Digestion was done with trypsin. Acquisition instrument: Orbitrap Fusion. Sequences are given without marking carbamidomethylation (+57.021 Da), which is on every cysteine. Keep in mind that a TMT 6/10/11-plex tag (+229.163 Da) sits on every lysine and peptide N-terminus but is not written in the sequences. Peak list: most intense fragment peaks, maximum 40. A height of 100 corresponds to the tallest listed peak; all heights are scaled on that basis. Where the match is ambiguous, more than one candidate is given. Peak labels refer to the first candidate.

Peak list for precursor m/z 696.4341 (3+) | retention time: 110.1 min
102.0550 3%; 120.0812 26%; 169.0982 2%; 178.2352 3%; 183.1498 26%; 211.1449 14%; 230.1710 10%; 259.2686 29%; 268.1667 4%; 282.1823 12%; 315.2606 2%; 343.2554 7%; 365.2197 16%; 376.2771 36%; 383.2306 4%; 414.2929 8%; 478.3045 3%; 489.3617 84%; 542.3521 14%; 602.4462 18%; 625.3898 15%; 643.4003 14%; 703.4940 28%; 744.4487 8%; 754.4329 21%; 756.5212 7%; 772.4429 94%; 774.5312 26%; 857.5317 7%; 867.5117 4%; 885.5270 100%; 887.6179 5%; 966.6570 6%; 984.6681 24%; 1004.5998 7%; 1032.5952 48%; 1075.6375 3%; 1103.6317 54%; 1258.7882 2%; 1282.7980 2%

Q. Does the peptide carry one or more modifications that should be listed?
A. No modification to report.

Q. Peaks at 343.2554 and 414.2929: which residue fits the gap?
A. Difference 71.0375, in line with alanine (A) (residue mass 71.0371).

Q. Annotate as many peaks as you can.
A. 102.0550 [imm(E)] | 120.0812 [imm(F)] | 169.0982 [internal-AP] | 183.1498 [internal-PI-CO] | 211.1449 [internal-PI] | 230.1710 [tag ion] | 282.1823 [internal-API] | 315.2606 [a1+] | 343.2554 [b1+] | 376.2771 [y1+] | 383.2306 [internal-PIAT] | 414.2929 [b2+] | 489.3617 [y2+] | 542.3521 [b3+] | 602.4462 [y3+] | 625.3898 [b4-H2O+] | 643.4003 [b4+] | 703.4940 [y4+] | 744.4487 [a5+] | 754.4329 [b5-H2O+] | 756.5212 [y5-H2O+] | 772.4429 [b5+] | 774.5312 [y5+] | 857.5317 [a6+] | 867.5117 [b6-H2O+] | 885.5270 [b6+] | 887.6179 [y6+] | 966.6570 [y7-H2O+] | 984.6681 [y7+] | 1004.5998 [a7+] | 1032.5952 [b7+] | 1075.6375 [a8+] | 1103.6317 [b8+]

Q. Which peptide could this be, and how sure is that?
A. IAQTELFAPIATIIK [99%]

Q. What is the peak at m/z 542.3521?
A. m/z 542.3521 is identified as b3+, representing the first 3 residues (IAQ), charge 1+.

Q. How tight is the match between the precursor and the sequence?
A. Theoretical m/z 696.4342; mass error -0.1 ppm.

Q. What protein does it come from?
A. Putative aldehyde dehydrogenase AldY (aldY, P94358), residues 377 to 391.

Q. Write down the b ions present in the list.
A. b1, b2, b3, b4, b5, b6, b7 and b8.